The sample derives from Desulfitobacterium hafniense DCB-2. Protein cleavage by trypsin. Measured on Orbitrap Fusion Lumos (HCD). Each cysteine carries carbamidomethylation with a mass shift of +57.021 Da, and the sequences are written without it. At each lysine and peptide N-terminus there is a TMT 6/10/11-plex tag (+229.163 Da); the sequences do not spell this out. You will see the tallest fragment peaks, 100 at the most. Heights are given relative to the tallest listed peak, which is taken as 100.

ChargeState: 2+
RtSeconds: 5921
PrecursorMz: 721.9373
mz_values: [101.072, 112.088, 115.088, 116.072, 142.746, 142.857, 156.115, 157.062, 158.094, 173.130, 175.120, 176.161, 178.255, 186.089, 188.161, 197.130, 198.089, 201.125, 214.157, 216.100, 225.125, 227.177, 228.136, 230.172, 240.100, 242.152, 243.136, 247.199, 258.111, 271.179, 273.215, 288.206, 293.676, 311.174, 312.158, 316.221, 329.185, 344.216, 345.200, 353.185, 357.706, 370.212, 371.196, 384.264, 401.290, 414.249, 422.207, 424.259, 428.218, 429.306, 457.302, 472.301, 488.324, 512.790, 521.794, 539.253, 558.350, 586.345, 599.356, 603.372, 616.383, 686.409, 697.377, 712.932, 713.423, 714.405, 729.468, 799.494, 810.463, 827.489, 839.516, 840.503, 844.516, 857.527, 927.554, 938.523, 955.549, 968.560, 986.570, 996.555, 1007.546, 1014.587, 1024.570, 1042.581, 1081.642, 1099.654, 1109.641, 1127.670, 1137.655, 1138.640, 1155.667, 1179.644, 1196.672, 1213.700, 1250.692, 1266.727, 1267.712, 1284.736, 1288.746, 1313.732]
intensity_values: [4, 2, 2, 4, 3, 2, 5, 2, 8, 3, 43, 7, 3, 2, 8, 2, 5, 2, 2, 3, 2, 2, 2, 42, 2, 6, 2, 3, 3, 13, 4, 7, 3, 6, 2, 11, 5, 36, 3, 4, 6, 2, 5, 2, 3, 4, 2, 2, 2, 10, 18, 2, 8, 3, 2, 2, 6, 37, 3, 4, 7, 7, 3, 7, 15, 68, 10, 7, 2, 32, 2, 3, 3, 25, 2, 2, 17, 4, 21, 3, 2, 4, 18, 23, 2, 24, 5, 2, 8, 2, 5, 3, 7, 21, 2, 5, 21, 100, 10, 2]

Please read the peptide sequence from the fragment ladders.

A precursor at m/z 721.9373 with charge 2+ means a neutral mass of 1441.860 Da.

y ions, from the C-terminus, starting at water plus a proton (19.018):
y1 175.120: +156.102 = R
y2 288.206: +113.086 = L/I
y3 401.290: +113.084 = L/I
y4 488.324: +87.034 = S
y5 616.383: +128.059 = Q
y6 729.468: +113.085 = L/I
y7 857.527: +128.059 = Q
y8 986.570: +129.043 = E
y9 1099.654: +113.084 = L/I
Beyond the last y ion, up to the whole peptide (MH+): 343.21 = N with the terminal +229.16

b series from the N-terminal end, starting value H+ (1.007):
b1 344.216: +343.209 = N with the terminal +229.16
b2 457.302: +113.086 = L/I
b3 586.345: +129.043 = E
b4 714.405: +128.060 = Q
b5 827.489: +113.084 = L/I
b6 955.549: +128.060 = Q
b7 1042.581: +87.032 = S
b8 1155.667: +113.086 = L/I
Last b -> MH+ - H2O (whole peptide): 269.19 = possibly L/I + R

The matched peptide is NLEQIQSILR, calculated mass 1441.846 Da. The masses do not tell L from I, so that choice is not read from the ladders.

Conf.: 99%
Fragment matches: b4 714.405 | y1 175.120 | whole tag 230.172 | b3 586.345 | b1 344.216 | b5 827.489 | y7 857.527 | y9 1099.654 | b7 1042.581 | y8 986.570 | b2 457.302 | b7-H2O 1024.570 | b6 955.549 | p-NH3(2+) 713.423 | y2-NH3 271.179 | a1 316.221 | y6 729.468 | a2 429.306 | y1-NH3 158.094 | y4 488.324 | b8-H2O 1137.655 | y5 616.383 | a4 686.409 | p-H2O(2+) 712.932 | a5 799.494 | y2 288.206 | int. QI 242.152 | a3 558.350 | int. IQS-H2O 311.174 | int. IQS 329.185 | int. QS-H2O 198.089 | int. LEQ 371.196 | b8 1155.667 | immonium Q 101.072 | int. LEQ-H2O 353.185 | a7 1014.587 | y8-H2O 968.560 | int. EQ 258.111 | y7-NH3 840.503 | y5-NH3 599.356 | int. QS 216.100 | y3 401.290 | b4-NH3 697.377 | int. SI-CO 173.130 | y7-H2O 839.516 | a6 927.554 | int. SI 201.125 | int. QIQ 370.212 | int. EQ-H2O 240.100 | y3-NH3 384.264 | b6-NH3 938.523 | int. LE 243.136 | b5-NH3 810.463 | immonium R-NH3 112.088 | int. IL 227.177 | a8 1127.670 | int. LE-H2O 225.125 | y9-H2O 1081.642 | int. QI-CO 214.157 | b8-NH3 1138.640